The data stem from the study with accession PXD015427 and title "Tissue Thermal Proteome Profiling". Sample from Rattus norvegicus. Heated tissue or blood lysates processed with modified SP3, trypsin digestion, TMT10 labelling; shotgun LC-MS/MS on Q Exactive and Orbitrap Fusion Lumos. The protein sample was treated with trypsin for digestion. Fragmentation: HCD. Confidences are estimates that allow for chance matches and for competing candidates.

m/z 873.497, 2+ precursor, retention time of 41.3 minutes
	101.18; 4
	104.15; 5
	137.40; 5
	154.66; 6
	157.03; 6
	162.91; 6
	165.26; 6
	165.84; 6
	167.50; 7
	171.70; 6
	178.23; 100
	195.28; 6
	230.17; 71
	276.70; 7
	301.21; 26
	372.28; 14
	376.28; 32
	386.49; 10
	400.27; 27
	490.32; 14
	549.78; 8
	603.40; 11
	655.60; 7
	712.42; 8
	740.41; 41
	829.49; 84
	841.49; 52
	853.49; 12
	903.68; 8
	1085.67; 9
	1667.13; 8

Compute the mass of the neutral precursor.
Result 1744.979 Da; calc: (m/z − 1.00728) × 2.

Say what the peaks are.
y(1) at 376.28 | y(2) at 490.32 | y(3) at 603.40 | y(5) at 829.49 | b(1) at 301.21 | b(2) at 400.27 | b(5)-CH4SO at 740.41 | b(6)-CH4SO at 853.49 | a(2) at 372.28 | prec-CH4SO++ at 841.49 | whole tag at 230.17

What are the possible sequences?
[TMT6plex]-AVM[Oxidation]EQIPEINK[TMT6plex] (0.99)

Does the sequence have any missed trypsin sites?
Count: 0.

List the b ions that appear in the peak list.
b1 and b2.

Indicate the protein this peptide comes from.
Exportin-5 (Xpo5, A0A8I6AKL8), residues 1130 to 1140.

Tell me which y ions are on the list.
y1, y2, y3 and y5.